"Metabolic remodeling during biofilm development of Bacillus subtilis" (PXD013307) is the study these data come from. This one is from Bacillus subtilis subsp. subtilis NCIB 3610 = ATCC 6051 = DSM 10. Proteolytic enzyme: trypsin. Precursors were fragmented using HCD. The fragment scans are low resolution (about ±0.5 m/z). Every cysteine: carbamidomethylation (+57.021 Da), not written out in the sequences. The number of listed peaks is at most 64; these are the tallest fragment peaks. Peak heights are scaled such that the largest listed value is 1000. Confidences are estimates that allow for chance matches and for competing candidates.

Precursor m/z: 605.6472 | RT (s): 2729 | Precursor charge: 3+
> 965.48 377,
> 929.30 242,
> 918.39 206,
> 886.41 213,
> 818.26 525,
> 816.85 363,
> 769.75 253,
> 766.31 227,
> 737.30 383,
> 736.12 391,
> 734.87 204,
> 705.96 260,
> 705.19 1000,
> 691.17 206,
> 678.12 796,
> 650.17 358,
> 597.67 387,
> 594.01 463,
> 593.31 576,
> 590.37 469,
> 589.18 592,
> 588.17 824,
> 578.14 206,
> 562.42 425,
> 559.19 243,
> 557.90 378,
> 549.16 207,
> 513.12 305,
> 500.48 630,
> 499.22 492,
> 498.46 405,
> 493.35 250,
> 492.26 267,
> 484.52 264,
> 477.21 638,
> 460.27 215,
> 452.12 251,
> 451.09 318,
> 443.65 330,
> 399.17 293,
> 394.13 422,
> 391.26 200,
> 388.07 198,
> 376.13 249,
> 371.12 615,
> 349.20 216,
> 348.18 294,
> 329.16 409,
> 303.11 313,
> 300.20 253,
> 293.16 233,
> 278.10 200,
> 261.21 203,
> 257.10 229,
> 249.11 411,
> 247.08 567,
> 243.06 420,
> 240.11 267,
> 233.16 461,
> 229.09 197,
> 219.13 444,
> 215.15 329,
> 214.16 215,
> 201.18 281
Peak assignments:
- 451.09: y3
- 588.17: y4
- 886.41: y7
- 443.65: y7^2
- 500.48: y8^2
- 593.31: y10^2
- 650.17: y11^2
- 261.21: b2
- 929.30: b8
- 233.16: a2
- 557.90: y9^2 or b10^2
Top hit: EMQQIADLANIHYIR (0.99)
Calculated monoisotopic mass: 1813.9145 Da
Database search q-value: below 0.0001
Taxon: Bacillus subtilis
Precursor neutral mass: 1813.920 Da
Order not fixed by the main ion series: E1-M2, A6-D7, A9-I11, Y13-R15